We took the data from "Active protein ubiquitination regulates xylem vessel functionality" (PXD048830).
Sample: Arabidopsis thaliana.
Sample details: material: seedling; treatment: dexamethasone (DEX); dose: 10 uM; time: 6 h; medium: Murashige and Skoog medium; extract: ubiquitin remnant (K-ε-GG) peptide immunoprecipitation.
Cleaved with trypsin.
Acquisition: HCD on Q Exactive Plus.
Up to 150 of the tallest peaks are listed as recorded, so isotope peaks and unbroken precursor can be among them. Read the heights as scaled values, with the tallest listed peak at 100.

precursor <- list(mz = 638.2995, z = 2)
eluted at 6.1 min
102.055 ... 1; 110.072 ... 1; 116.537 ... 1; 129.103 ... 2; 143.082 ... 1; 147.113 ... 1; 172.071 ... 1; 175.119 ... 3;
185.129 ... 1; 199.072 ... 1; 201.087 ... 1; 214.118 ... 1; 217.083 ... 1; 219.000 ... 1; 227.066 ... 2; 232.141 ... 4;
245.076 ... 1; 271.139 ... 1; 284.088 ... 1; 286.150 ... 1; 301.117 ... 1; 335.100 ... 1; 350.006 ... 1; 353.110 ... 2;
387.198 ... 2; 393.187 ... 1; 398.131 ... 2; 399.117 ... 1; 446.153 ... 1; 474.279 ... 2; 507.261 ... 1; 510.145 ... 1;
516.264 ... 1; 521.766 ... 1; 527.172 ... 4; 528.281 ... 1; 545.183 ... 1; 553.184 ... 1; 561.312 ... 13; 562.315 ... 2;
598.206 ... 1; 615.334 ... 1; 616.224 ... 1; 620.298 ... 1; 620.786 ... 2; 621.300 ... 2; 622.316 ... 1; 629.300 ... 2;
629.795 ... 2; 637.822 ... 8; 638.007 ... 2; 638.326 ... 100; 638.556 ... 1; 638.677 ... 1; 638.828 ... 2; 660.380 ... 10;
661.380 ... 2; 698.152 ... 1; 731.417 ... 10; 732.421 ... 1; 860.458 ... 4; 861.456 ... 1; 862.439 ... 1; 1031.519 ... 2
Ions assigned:
175.119	y1
232.141	y2
474.279	y3
561.312	y4
660.380	y5
731.417	y6
860.458	y7
1031.519	y9
516.264	y9++
245.076	b2
545.183	b5
616.224	b6
507.261	y9-H2O++
227.066	b2-H2O
284.088	b3-H2O
398.131	b4-H2O
399.117	b4-NH3
527.172	b5-H2O
598.206	b6-H2O
102.055	a1
217.083	a2
629.300	precursor-H2O++
629.795	precursor-NH3++
172.071	GN internal
201.087	EA internal
301.117	GNE internal
387.198	SK[GG]G internal
562.315	y4 isotope
661.380	y5 isotope
732.421	y6 isotope
861.456	y7 isotope
ID: EDGNEAVSK[GG]GR, probability 99%
Matched intensity: 37%
Bond coverage: 8 of 10
Precursor neutral mass: 1274.584 Da